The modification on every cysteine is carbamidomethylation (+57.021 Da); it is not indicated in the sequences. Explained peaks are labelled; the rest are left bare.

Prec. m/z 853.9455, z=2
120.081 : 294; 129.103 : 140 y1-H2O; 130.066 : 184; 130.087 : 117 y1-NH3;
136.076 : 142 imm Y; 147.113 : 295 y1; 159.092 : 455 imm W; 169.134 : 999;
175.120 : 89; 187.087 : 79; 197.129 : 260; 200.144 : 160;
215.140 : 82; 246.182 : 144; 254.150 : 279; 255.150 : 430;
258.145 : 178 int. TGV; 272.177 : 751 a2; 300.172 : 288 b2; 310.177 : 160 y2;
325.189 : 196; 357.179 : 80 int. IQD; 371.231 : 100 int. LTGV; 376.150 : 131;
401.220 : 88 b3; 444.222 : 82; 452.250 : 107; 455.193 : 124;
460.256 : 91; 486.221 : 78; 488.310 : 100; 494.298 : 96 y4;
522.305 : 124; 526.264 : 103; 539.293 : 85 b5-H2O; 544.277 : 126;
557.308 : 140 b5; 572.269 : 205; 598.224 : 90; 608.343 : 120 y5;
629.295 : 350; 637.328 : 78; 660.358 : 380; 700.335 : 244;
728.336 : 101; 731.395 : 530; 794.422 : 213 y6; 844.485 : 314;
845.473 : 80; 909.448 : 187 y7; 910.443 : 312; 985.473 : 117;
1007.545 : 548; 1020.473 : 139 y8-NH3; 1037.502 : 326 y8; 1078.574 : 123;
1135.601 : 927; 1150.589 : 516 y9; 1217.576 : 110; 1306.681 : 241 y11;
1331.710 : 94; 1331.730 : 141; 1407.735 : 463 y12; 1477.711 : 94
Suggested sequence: WLTGVIQDWNALYK (99%)
Elemental formula: C82H119N19O21
Intensity explained: 37%
Cleavages seen: 10 of 13
Protein: S-adenosyl-L-methionine-dependent methyltransferase (SMACR_09155, A0A8S8ZG61)

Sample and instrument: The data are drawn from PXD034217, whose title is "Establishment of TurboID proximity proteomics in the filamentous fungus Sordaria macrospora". Derived from Sordaria macrospora. The sample: material: mycelium; medium: Sordaria Westergaard's medium with 50 nM biotin and 40 mg/L arginine; time: 4 days growth; treatment: biotin boost 10 µM, 30 min; extract: biotin affinity purification (Strep-Tactin). Proteins were proteolysed with trypsin. Data acquired on Q Exactive HF. The software merged each recognised isotope cluster into one peak at charge 1.